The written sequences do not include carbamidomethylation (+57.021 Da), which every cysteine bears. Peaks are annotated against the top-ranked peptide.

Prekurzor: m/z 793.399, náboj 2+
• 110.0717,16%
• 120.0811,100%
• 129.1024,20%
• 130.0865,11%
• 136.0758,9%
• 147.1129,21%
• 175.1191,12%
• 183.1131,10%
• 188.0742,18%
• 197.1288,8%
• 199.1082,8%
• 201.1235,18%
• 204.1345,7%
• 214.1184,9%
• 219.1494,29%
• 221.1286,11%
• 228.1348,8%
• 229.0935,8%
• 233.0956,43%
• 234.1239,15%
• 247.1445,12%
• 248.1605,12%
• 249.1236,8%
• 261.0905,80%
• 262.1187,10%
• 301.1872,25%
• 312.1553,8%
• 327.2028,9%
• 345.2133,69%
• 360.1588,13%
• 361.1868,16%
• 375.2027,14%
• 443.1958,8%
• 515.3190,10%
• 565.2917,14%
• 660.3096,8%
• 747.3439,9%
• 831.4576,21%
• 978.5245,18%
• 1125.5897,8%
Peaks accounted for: 147.1129 is y1, 248.1605 is y2, 345.2133 is y3, 515.3190 is y5, 831.4576 is y9, 978.5245 is y10, 1125.5897 is y11, 261.0905 is b2, 360.1588 is b3, 129.1024 is y1-18, 130.0865 is y1-17, 327.2028 is y3-18, 443.1958 is b4-18, 233.0956 is a2, 183.1131 is internal VT-18, 199.1082 is internal PT, 201.1235 is internal VT, 221.1286 is internal TF-28, 249.1236 is internal TF, 120.0811 is imm F
Possible sequences:
- MEVTFFGTSAGLPTK (0.99)
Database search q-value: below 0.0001 | Protein's organism: Staphylococcus aureus | Observed mass: 1584.783 Da

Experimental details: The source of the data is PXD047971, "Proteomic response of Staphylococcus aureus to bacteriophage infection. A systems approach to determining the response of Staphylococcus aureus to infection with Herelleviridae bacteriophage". The sample originates from Staphylococcus aureus. Experimental condition: strain: SA191REV (sequence type 239); material: cells; medium: LB. For digestion, trypsin was used. Acquisition was done on Q Exactive HF.